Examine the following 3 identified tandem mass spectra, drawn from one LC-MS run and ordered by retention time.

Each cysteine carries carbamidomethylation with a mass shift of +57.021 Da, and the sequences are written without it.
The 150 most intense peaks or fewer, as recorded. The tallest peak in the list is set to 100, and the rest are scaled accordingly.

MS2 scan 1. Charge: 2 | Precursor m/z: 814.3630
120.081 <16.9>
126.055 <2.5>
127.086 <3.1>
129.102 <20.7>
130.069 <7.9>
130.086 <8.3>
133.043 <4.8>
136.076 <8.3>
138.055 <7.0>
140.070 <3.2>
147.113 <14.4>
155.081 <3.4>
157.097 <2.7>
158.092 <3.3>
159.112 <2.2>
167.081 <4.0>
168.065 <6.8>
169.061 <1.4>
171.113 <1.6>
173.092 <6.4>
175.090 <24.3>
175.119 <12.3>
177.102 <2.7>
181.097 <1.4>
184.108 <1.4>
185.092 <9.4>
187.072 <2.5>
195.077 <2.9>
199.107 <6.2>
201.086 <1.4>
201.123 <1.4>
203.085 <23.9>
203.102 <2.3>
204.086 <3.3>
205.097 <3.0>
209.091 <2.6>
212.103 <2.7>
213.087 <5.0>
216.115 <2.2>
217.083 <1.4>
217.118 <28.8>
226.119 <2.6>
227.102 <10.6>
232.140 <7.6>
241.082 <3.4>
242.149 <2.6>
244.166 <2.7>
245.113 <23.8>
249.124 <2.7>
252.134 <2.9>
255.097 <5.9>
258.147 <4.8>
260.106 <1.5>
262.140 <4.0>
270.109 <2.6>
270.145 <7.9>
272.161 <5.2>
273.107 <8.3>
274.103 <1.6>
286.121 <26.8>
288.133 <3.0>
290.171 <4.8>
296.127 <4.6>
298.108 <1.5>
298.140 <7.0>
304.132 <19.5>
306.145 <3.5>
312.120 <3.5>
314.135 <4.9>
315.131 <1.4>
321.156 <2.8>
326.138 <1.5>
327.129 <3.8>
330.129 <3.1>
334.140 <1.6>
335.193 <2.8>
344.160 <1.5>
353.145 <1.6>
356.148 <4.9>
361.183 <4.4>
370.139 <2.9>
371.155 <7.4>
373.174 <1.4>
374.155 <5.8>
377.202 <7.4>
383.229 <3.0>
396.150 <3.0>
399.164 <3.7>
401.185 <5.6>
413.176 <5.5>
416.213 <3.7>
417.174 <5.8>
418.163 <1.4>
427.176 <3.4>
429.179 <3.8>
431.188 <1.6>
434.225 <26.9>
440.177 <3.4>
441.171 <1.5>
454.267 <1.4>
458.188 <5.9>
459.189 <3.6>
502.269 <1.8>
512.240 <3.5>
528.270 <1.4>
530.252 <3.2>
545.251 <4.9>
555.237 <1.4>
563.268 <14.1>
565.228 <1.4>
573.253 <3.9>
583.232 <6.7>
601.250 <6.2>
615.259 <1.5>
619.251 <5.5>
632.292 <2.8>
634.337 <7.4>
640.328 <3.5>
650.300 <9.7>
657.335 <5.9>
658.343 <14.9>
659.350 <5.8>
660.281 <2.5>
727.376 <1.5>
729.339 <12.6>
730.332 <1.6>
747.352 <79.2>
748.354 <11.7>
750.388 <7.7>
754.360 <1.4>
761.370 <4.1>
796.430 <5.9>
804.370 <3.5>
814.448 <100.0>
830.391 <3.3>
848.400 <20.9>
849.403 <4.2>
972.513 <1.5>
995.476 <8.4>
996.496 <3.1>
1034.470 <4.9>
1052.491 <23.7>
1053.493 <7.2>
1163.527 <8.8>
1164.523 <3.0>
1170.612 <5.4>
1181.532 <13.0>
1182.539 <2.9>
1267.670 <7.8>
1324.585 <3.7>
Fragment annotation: 120.081 imm. F | 129.102 y1-H2O+ | 130.086 y1-NH3+ | 147.113 y1+ | 155.081 AT-H2O internal | 157.097 PS-CO internal | 167.081 PS-H2O internal | 169.061 EG-H2O internal | 171.113 TP-CO internal | 173.092 AT internal | 175.090 a2+ | 177.102 GF-CO internal | 181.097 TP-H2O internal | 185.092 PS internal | 187.072 EG internal | 199.107 TP internal | 203.085 b2+ | 204.086 b2+ M+1 | 205.097 GF internal | 217.083 SE internal | 217.118 TE(+14.02)-CO internal | 227.102 TE(+14.02)-H2O internal | 245.113 TE(+14.02) internal | 249.124 FT internal | 255.097 E(+14.02)E-H2O internal | 272.161 y2-H2O+ | 273.107 E(+14.02)E internal | 274.103 SEG internal | 286.121 b3-H2O+ | 288.133 GFT-H2O internal | 290.171 y2+ | 296.127 PSE-H2O internal | 304.132 b3+ | 306.145 GFT internal | 312.120 E(+14.02)EG-H2O internal | 314.135 PSE internal | 330.129 E(+14.02)EG internal | 334.140 EGF internal | 356.148 TE(+14.02)E-H2O internal | 371.155 PSEG internal | 374.155 TE(+14.02)E internal | 377.202 y3+ | 416.213 y4-H2O+ | 429.179 b4-H2O+ | 434.225 y4+ | 458.188 PSEGS internal | 459.189 PSEGS internal M+1 | 545.251 y5-H2O+ | 563.268 y5+ | 601.250 PSEGSE(+14.02) internal | 632.292 y6-H2O+ | 650.300 y6+ | 729.339 y7-H2O+ | 730.332 y7-NH3+ | 747.352 y7+ | 748.354 y7+ M+1 | 830.391 y8-H2O+ | 848.400 y8+ | 849.403 y8+ M+1 | 995.476 y9+ | 1052.491 y10+ | 1053.493 y10+ M+1 | 1163.527 y11-H2O+ | 1164.523 y11-H2O+ M+1 | 1181.532 y11+ | 1182.539 y11+ M+1 | 1324.585 y12+
Sequence: MATE(+14.02)EGFTPSEGSE(+14.02)K
Confidence: 0.90
Not ruled out: none
Error: +1.9 ppm

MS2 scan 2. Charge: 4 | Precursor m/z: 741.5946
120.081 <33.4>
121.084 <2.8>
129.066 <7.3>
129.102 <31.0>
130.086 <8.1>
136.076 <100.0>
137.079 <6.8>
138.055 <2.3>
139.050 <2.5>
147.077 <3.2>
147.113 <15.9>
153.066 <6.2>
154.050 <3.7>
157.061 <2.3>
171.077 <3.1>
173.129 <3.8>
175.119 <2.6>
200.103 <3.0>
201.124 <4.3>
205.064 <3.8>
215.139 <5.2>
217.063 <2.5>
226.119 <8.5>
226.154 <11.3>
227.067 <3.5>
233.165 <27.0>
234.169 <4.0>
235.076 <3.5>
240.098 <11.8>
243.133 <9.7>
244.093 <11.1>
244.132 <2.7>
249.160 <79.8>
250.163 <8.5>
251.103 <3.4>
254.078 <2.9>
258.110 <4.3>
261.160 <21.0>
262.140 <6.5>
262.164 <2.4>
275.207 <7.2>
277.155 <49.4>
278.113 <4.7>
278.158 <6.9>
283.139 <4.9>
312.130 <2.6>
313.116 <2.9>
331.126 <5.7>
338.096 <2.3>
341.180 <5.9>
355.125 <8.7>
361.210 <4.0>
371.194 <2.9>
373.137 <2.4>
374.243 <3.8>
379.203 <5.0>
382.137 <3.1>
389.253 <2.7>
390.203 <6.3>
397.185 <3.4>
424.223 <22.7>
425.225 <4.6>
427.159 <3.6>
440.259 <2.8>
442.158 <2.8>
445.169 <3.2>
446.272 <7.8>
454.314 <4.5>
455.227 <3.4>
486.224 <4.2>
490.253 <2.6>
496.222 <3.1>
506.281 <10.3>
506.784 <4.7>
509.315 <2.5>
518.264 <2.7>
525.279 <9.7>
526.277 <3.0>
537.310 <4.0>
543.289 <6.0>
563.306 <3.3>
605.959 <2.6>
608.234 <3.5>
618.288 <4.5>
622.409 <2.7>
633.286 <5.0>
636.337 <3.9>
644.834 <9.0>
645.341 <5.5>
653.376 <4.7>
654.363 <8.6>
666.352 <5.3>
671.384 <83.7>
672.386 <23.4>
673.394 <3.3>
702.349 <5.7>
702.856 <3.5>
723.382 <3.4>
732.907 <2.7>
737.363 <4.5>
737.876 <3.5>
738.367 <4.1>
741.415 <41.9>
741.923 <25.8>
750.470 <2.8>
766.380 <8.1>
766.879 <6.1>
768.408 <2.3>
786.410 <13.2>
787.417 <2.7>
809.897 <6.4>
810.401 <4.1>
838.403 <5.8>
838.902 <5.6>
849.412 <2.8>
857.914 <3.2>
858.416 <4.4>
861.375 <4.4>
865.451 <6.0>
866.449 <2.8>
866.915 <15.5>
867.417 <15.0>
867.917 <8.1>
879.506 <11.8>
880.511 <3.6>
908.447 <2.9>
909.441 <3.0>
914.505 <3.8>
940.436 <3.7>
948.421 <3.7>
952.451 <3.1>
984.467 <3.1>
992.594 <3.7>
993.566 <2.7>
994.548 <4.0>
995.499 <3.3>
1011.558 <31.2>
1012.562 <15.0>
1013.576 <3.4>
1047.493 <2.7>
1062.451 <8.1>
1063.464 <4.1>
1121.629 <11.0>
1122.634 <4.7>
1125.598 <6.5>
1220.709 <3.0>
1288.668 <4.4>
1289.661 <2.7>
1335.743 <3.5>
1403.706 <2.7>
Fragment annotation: 120.081 imm. F | 121.084 imm. F M+1 | 129.066 GA internal | 129.102 y1-H2O+ | 130.086 y1-NH3+ | 136.076 imm. Y | 137.079 imm. Y M+1 | 147.113 y1+ | 205.064 M(+15.99)G internal | 215.139 LE-CO internal | 217.063 SM(+15.99)-H2O internal | 226.119 PQ internal | 226.154 PK internal | 233.165 LF-CO internal | 234.169 LF-CO internal M+1 | 235.076 SM(+15.99) internal | 240.098 EQ-H2O internal | 243.133 LE internal | 244.093 QD internal | 249.160 a2+ | 250.163 a2+ M+1 | 258.110 EQ internal | 261.160 LF internal | 262.164 LF internal M+1 | 275.207 y2+ | 277.155 b2+ | 278.113 YN internal | 278.158 b2+ M+1 | 283.139 PQG internal | 313.116 QDS-H2O internal | 331.126 QDS internal | 341.180 PKD internal | 355.125 EQD-H2O internal | 371.194 LEQ internal | 373.137 EQD internal | 374.243 LFL internal | 389.253 y3+ | 390.203 FLE internal | 397.185 PQGN internal | 424.223 b3+ | 425.225 b3+ M+1 | 446.272 y4+ | 455.227 NPKD internal | 506.281 y9++ | 506.784 y9++ M+1 | 509.315 a4+ | 518.264 FLEQ internal | 525.279 PQGNK internal | 526.277 PQGNK internal M+1 | 537.310 b4+ | 563.306 y10++ | 644.834 y11++ | 645.341 y11++ M+1 | 654.363 y6-NH3+ | 666.352 b5+ | 671.384 y6+ | 672.386 y6+ M+1 | 673.394 y6+ M+2 | 702.349 y12++ | 702.856 y12++ M+1 | 737.876 y13++ | 766.380 y14++ | 766.879 y14++ M+1 | 768.408 y7-H2O+ | 786.410 y7+ | 787.417 y7+ M+1 | 809.897 y15++ | 810.401 y15++ M+1 | 838.403 y16++ | 838.902 y16++ M+1 | 857.914 y17-H2O++ | 858.416 y17-NH3++ | 866.915 y17++ | 867.417 y17++ M+1 | 867.917 y17++ M+2 | 909.441 b7+ | 914.505 y8+ | 940.436 y18++ | 1011.558 y9+ | 1012.562 y9+ M+1 | 1125.598 y10+ | 1288.668 y11+ | 1289.661 y11+ M+1 | 1403.706 y12+
Sequence: YLFLEQDSSM(+15.99)GGSGADYNPKDPQGNKK as its M+1 isotope
Confidence: 0.99
Not ruled out: none
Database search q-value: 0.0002

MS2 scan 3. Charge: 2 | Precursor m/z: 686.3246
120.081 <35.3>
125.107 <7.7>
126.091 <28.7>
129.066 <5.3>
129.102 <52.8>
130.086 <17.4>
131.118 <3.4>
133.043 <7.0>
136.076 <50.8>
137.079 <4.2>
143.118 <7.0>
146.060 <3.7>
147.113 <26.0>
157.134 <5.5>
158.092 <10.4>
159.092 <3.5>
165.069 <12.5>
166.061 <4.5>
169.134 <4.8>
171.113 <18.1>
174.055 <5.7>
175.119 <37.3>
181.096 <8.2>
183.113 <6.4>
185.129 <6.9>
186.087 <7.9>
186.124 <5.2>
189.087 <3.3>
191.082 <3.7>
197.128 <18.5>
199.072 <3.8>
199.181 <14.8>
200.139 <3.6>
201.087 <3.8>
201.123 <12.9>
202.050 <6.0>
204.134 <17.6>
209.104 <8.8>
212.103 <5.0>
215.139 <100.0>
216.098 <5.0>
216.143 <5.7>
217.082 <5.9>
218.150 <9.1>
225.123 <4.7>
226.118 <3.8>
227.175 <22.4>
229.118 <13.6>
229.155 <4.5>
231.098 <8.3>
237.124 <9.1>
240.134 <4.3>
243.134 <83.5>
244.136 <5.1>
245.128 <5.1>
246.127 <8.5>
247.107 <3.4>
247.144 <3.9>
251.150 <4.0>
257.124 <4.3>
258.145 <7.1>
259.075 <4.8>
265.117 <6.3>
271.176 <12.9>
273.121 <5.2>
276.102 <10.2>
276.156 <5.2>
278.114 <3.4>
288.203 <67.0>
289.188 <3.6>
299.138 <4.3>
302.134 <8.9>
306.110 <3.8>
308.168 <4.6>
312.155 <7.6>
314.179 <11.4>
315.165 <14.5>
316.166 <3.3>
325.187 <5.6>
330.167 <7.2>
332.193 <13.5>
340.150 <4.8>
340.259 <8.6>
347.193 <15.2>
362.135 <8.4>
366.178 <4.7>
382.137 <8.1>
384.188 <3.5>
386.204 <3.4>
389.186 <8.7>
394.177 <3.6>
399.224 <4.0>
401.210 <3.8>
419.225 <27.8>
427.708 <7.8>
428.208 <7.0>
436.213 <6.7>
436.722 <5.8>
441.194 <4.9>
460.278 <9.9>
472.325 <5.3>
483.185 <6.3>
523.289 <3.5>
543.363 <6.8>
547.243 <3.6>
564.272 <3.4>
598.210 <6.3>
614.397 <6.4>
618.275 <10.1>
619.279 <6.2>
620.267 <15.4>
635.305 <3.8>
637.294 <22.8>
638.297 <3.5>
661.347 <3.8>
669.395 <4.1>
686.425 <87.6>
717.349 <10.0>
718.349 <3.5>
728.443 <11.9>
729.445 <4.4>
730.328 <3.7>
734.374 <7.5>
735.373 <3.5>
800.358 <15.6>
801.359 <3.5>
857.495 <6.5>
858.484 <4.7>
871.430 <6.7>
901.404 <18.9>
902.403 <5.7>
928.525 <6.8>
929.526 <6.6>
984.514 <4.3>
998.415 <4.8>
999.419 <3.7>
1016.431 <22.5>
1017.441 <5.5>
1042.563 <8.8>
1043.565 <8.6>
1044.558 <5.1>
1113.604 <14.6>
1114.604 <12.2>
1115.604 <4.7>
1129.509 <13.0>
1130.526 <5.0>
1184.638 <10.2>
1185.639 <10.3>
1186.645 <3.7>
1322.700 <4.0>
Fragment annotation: 129.102 y1-H2O+ | 130.086 y1-NH3+ | 136.076 imm. Y | 137.079 imm. Y M+1 | 147.113 y1+ | 159.092 imm. W | 186.124 y2-H2O+ | 204.134 y2+ | 215.139 a2+ | 216.143 a2+ M+1 | 225.123 b2-H2O+ | 243.134 b2+ | 244.136 b2+ M+1 | 273.121 SQG internal | 312.155 IDT-H2O internal | 315.165 y3-NH3+ | 316.166 y3-NH3+ M+1 | 330.167 IDT internal | 332.193 y3+ | 401.210 y4-H2O+ | 419.225 y4+ | 483.185 TYW(+31.99) internal | 598.210 DTYW(+31.99) internal | 620.267 y5-NH3+ | 637.294 y5+ | 638.297 y5+ M+1 | 717.349 b6-H2O+ | 718.349 b6-H2O+ M+1 | 800.358 y6+ | 801.359 y6+ M+1 | 901.404 y7+ | 902.403 y7+ M+1 | 998.415 y8-H2O+ | 999.419 y8-H2O+ M+1 | 1016.431 y8+ | 1017.441 y8+ M+1 | 1129.509 y9+
Sequence: IEIDTYW(+31.99)SQGK
Confidence: 0.90
Not ruled out: none
Error: -0.6 ppm | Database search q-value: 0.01

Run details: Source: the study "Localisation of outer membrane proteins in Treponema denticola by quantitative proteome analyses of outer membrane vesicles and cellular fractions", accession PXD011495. Material from Treponema denticola ATCC 35405 was analysed. Experimental condition: strain: ATCC 35405. The peptides come from proteins digested with trypsin. Note that the instrument was Q Exactive.